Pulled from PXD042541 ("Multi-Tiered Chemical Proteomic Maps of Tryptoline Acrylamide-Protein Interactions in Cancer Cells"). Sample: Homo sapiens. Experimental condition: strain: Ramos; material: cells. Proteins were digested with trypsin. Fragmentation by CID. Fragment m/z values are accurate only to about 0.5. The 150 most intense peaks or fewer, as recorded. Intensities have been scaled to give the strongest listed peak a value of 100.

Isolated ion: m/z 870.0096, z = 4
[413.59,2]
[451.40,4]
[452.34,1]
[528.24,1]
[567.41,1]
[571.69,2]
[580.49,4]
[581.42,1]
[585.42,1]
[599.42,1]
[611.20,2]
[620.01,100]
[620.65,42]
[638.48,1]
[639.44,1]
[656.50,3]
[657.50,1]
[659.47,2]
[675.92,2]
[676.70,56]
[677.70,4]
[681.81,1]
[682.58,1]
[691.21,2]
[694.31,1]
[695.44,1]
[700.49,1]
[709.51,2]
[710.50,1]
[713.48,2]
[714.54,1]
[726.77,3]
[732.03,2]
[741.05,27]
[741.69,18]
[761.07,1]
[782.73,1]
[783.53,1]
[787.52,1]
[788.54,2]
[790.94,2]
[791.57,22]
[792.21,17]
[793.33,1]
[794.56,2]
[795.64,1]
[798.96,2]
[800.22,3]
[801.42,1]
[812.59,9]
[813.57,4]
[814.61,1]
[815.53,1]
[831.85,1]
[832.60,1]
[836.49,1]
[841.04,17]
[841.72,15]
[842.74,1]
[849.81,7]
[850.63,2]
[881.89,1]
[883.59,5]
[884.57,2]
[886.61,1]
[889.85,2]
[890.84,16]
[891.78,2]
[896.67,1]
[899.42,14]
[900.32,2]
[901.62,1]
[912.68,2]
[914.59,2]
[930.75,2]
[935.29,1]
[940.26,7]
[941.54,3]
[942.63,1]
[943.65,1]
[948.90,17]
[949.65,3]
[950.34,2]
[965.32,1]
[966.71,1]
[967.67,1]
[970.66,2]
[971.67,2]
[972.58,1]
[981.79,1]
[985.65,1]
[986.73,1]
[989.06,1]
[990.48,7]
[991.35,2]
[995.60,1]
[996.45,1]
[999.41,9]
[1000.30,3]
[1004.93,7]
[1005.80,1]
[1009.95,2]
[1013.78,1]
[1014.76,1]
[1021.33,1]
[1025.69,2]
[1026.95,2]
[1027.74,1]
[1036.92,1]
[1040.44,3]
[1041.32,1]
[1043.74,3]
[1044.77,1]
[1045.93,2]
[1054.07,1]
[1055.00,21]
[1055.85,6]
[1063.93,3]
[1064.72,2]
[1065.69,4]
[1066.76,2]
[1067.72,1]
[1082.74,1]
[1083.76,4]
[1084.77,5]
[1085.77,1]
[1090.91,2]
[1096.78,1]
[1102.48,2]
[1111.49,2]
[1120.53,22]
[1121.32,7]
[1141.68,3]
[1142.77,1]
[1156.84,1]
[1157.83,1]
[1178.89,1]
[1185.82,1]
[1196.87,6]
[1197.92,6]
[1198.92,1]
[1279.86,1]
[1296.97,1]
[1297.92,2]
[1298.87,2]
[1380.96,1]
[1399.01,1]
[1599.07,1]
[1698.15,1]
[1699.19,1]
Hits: {"TALLDAAGVASLLTTAEVVVTEIPK[TMTpro]EEK[TMTpro]": "99%"}
Modifications: a TMTpro tag on K25 and a TMTpro tag on K28 | Elemental formula: C143[13C]14H268N32[15N]4O50 | Monoisotopic mass: 3475.9886 Da | Mass error: +5.9 ppm | Explained intensity: 51% | Order taken from the database: T1-A7, G8-V9
Fragment assignments:
mz,ion
620.01,y5++
676.70,y6++
741.05,y7++
1120.53,b23++
1055.00,b22-H2O++
948.90,b20++
899.42,b19++
812.59,b9
999.41,b21++
849.81,b18++
1004.93,y12++
1196.87,b13
883.59,b10
1065.69,b12-H2O
813.57,b9 M+1
1083.76,b12
580.49,y2
451.40,y1
656.50,b7
1040.44,y13++
1063.93,b22++
800.22,b17++
571.69,y4++
709.51,y3
794.56,b9-H2O
970.66,b11
884.57,b10 M+1
1066.76,b12-H2O M+1
971.67,b11 M+1
657.50,b7 M+1
581.42,y2 M+1
710.50,y3 M+1
795.64,b9-H2O M+1
452.34,y1 M+1